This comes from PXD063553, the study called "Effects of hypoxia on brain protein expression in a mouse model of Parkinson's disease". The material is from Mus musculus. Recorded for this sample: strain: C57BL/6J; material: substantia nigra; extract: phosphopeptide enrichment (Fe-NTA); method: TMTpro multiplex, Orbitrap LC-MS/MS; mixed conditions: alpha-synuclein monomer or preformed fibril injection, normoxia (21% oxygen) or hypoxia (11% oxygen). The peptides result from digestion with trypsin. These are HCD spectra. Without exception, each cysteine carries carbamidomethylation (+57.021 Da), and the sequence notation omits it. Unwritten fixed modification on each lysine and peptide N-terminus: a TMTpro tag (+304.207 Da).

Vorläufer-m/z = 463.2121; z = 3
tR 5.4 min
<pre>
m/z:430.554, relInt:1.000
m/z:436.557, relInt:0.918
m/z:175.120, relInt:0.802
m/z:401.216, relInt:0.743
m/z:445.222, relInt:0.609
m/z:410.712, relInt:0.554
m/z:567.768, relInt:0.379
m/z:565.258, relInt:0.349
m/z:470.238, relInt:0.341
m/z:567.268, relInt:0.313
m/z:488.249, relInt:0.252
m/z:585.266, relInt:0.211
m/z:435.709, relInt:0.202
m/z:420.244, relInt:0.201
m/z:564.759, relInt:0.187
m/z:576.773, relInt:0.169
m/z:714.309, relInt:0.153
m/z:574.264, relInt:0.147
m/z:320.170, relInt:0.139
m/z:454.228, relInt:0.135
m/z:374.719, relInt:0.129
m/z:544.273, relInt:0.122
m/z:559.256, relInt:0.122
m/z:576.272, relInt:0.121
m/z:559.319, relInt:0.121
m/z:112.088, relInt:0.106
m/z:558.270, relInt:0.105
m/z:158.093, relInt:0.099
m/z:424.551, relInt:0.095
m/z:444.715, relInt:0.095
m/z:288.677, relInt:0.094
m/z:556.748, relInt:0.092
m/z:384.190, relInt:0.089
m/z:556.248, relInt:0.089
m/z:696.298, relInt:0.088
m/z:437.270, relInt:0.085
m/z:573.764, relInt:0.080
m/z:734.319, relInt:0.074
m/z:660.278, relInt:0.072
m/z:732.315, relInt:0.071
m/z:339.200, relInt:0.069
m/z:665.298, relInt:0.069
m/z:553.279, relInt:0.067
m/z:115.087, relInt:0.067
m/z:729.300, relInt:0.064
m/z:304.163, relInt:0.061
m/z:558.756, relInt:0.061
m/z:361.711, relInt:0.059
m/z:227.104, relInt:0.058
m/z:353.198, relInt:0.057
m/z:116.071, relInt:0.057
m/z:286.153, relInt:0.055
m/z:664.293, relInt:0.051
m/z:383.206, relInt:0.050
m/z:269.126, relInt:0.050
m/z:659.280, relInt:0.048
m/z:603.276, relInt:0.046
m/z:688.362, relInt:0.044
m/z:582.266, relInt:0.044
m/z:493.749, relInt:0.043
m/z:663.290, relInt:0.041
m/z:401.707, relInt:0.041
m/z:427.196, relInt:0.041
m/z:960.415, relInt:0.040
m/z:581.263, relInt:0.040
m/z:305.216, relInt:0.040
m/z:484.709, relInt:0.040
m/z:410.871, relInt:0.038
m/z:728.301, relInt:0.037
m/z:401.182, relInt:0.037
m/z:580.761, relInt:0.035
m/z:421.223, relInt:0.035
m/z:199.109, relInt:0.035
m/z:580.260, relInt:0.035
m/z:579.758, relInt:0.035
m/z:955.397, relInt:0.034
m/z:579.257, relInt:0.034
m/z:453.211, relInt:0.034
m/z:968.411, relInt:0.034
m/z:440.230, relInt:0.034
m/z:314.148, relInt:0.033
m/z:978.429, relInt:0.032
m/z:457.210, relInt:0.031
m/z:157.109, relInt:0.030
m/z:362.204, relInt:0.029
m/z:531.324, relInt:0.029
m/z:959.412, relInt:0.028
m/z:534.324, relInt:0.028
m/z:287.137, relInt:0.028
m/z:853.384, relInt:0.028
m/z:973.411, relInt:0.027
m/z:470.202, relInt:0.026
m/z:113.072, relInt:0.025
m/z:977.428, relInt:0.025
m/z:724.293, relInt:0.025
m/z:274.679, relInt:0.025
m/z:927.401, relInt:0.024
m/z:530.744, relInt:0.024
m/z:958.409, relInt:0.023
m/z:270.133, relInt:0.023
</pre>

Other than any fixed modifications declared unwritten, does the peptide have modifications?
Yes, the peptide is modified: phosphorylation on S5.

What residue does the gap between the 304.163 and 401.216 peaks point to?
Gap: 97.053 | Match: proline (P) | Residue mass: 97.053

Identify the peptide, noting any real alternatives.
DREDS[Phospho]PER [0.99]

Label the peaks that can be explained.
112.088 (imm. R-NH3), 157.109 (y1-H2O), 158.093 (y1-NH3), 175.120 (y1), 199.109 (internal-PE-CO), 227.104 (internal-PE), 286.153 (y2-H2O), 287.137 (y2-NH3), 288.677 (b2 2+), 304.163 (y2), 305.216 (intact tag), 353.198 (b3 2+), 383.206 (y3-H2O), 384.190 (y3-NH3), 401.182 (internal-RED), 401.216 (y3), 401.707 (b4-H2O 2+), 410.712 (b4 2+), 420.244 (b1), 430.554 (parent-H3PO4 3+), 435.709 (y7-H3PO4 2+), 445.222 (b5-H3PO4 2+), 457.210 (parent-H2O 3+), 470.238 (y4-H3PO4), 493.749 (b6-H3PO4 2+), 558.270 (b7-H3PO4 2+), 559.319 (b2-NH3), 585.266 (y5-H3PO4), 688.362 (b3-NH3), 714.309 (y6-H3PO4)

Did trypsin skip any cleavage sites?
Missed cleavage count: 1; located after R2.

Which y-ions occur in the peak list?
y1, y2 and y3.

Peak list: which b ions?
b1, b2, b3 and b4.